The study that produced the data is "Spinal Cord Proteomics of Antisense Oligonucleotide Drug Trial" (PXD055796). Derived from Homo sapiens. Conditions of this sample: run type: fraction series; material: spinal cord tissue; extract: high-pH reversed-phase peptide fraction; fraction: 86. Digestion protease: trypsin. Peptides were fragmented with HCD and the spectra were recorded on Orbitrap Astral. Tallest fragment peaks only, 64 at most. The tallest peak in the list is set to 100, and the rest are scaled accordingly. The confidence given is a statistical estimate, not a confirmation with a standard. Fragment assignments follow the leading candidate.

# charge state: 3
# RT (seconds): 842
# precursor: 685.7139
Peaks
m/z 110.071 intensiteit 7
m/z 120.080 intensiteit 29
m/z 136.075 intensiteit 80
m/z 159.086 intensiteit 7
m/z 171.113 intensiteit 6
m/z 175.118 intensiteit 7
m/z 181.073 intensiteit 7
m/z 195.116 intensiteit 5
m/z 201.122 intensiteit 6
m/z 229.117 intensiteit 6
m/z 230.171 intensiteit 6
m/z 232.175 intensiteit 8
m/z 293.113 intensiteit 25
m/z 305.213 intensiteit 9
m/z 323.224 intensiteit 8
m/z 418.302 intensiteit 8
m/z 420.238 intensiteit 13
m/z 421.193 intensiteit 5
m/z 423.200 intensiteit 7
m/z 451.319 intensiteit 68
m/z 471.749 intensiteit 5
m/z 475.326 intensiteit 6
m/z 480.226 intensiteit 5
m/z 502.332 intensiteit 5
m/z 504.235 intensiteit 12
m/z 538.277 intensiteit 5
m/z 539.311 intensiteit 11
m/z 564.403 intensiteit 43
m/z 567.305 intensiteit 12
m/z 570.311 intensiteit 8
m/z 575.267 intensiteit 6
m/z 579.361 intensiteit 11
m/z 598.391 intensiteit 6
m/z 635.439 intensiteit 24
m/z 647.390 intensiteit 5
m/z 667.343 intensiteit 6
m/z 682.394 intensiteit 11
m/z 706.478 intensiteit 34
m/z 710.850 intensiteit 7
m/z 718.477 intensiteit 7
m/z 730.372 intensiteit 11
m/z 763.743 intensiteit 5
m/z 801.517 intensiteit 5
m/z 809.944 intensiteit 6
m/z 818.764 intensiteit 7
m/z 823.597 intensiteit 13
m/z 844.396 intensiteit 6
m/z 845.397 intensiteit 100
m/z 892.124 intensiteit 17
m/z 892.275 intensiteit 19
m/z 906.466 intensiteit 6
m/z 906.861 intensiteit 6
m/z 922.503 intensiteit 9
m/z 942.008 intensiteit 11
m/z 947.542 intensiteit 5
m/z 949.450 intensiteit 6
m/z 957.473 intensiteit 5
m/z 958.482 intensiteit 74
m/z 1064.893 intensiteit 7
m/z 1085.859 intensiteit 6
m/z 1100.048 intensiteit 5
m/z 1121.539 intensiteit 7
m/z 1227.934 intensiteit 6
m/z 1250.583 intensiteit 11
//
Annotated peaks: imm F = 120.080 | imm Y = 136.075 | internal VA = 171.113 | internal DI-CO = 201.122 | internal DI = 229.117 | internal YE = 293.113 | tag ion = 305.213 | b1 = 420.238 | y1 = 451.319 | a2 = 539.311 | y2 = 564.403 | b2 = 567.305 | y3 = 635.439 | y4 = 706.478 | b3 = 730.372 | y11-NH3^2+ = 809.944 | b4 = 845.397 | b5 = 958.482 | b6 = 1121.539 | b7 = 1250.583
Possible peptides:
- [+304.2071]-DFYDIYEVAALK[+304.2071] (confidence 99%)
Formula: C85[13C]14H149N15[15N]4O27; Calculated mass: 2054.1221 Da; Error: -1.1 ppm; Intensity explained: 64%; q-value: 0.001; Protein: Two pore channel protein 1 (TPCN1, Q9ULQ1); Protein positions: 398-409; Precursor neutral mass: 2054.120 Da; Stretches of unproven order: none